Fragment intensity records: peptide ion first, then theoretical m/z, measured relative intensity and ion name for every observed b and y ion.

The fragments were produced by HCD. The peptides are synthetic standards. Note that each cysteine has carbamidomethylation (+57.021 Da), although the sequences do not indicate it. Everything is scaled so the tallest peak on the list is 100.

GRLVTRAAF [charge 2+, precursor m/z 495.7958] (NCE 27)
166.0863 51 y1
214.1299 33 b2
237.1234 18 y2
342.2192 35 b6(2+)
377.7378 12 b7(2+)
413.2563 57 b8(2+)
464.2616 7 y4
565.3093 31 y5
664.3777 39 y6
777.4617 100 y7

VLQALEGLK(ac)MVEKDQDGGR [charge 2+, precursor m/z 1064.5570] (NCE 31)
213.1598 16 b2
289.1619 56 y3
341.2183 56 b3
412.2554 68 b4
532.2474 50 y5
647.2744 13 y6
652.8168 9 y11(2+)
654.3821 12 b6
711.4036 10 b7
737.8696 29 y13(2+)
775.3693 33 y7
802.3909 15 y14(2+)
824.4876 13 b8
858.9329 13 y15(2+)
894.4515 15 y16(2+)
904.4119 57 y8
958.4807 44 y17(2+)
1003.4803 42 y9
1134.5208 77 y10
1304.6263 71 y11
1474.7318 100 y13
1603.7744 67 y14
1716.8585 17 y15
1787.8956 13 y16

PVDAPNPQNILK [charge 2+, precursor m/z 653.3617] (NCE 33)
147.1128 10 y1
197.1284 31 b2
260.1969 13 y2
312.1554 100 b3
373.2809 3 y3
383.1925 38 b4
462.2691 6 y8(2+)
480.2453 3 b5
487.3239 11 y4
497.7876 2 y9(2+)
594.2882 11 b6
615.3824 2 y5
712.4352 66 y6
826.4781 11 y7
923.5309 96 y8
933.4424 6 b9
994.5680 25 y9
1046.5265 3 b10
1109.5950 55 y10
1208.6633 12 y11

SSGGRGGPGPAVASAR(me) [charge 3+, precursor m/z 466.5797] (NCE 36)
175.0713 12 b2
189.1346 32 y1
260.1717 8 y2
343.2032 10 y7(2+)
347.2037 40 y3
357.1699 2 b9(2+)
405.6963 8 b10(2+)
418.2408 76 y4
420.2403 2 y9(2+)
441.2148 6 b11(2+)
445.2154 2 b5
517.3093 58 y5
559.2583 16 b7
583.8231 7 y13(2+)
588.3464 46 y6
612.3338 74 y14(2+)
655.8499 32 y15(2+)
713.3325 100 b9
742.4206 12 y8
839.4734 3 y9
881.4224 29 b11

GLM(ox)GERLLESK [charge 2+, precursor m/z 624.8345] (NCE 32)
147.1128 40 y1
171.1128 19 b2
234.1448 100 y2
318.1482 5 b3
363.1874 13 y3
387.2024 3 b7(2+)
443.7444 1 b8(2+)
466.2640 3 y8(2+)
476.2715 8 y4
539.7817 24 y9(2+)
589.3555 3 y5
596.3237 8 y10(2+)
660.3134 4 b6
745.4567 6 y6
773.3975 9 b7
874.4993 2 y7
886.4815 13 b8
931.5208 23 y8
1015.5241 40 b9
1078.5562 8 y9
1102.5562 10 b10

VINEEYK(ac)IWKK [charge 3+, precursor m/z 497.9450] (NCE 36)
147.1128 89 y1
213.1598 36 b2
275.2078 70 y2
454.2737 18 y6(2+)
461.2871 100 y3
518.7949 23 y7(2+)
583.3162 21 y8(2+)
640.3377 33 y9(2+)
696.8797 9 y10(2+)
744.4767 49 y5
907.5400 94 y6
1036.5826 65 y7
1165.6252 23 y8
1279.6681 6 y9

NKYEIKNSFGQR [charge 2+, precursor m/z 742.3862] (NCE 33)
175.1190 19 y1
243.1452 45 b2
303.1775 3 y2
360.1990 11 y3
406.2085 40 b3
418.7223 6 y7(2+)
475.2643 7 y8(2+)
507.2674 13 y4
535.2511 26 b4
539.7856 4 y9(2+)
594.2994 26 y5
621.3173 32 y10(2+)
648.3351 13 b5
685.3647 21 y11(2+)
708.3423 67 y6
836.4373 97 y7
949.5214 68 y8
1078.5640 97 y9
1241.6273 100 y10

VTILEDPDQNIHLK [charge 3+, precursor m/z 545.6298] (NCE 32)
147.1128 18 y1
201.1234 61 b2
260.1969 24 y2
314.2074 3 b3
397.2558 33 y3
427.2915 3 b4
434.2378 3 y7(2+)
482.7642 98 y8(2+)
510.3398 9 y4
540.2776 38 y9(2+)
604.7990 16 y10(2+)
624.3828 18 y5
661.3409 33 y11(2+)
671.3610 3 b6
717.8830 9 y12(2+)
752.4413 19 y6
768.4138 3 b7
867.4683 22 y7
964.5211 100 y8
1079.5480 42 y9
1208.5906 35 y10
1321.6747 13 y11

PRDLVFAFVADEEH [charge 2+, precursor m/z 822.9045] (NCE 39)
156.0768 100 y1
254.1611 9 b2
285.1194 9 y2
369.1881 10 b3
400.2267 3 b7(2+)
414.1619 4 y3
473.7609 2 b8(2+)
482.2722 5 b4
529.1889 4 y4
581.3406 8 b5
600.2260 5 y5
699.2944 2 y6
728.4090 9 b6
799.4461 20 b7
946.5145 19 b8
1045.5829 4 b9
1116.6200 2 b10
1231.6470 24 b11
1360.6896 6 b12
1489.7322 4 b13

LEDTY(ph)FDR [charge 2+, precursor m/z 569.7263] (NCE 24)
175.1190 5 y1
243.1339 45 b2
290.1459 2 y2
358.1609 8 b3
391.1495 3 y5(2+)
437.2143 8 y3
448.6629 10 y6(2+)
459.2086 2 b4
513.1842 6 y7(2+)
680.2440 12 y4
702.2382 1 b5
781.2916 18 y5
896.3186 100 y6
964.3336 1 b7
1025.3612 17 y7

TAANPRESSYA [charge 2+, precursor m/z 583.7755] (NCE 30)
173.0921 40 b2
244.1292 2 b3
253.1183 31 y2
358.1721 13 b4
405.1931 5 y7(2+)
457.7200 4 b9(2+)
462.2145 3 y8(2+)
497.7331 5 y9(2+)
539.2516 5 b10(2+)
611.3260 2 b6
712.3260 4 y6
740.3686 3 b7
809.3788 100 y7
827.4006 9 b8
914.4326 55 b9
923.4218 45 y8
994.4589 62 y9
1077.4960 9 b10

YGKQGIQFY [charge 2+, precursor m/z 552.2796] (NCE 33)
182.0812 100 y1
221.0921 7 b2
324.1792 4 b6(2+)
329.1496 71 y2
349.1870 11 b3
388.2085 9 b7(2+)
457.2082 4 y3
461.7427 9 b8(2+)
470.7480 4 y8(2+)
477.2456 21 b4
534.2671 13 b5
647.3511 29 b6
775.4097 41 b7
883.4672 9 y7
922.4781 14 b8
940.4887 24 y8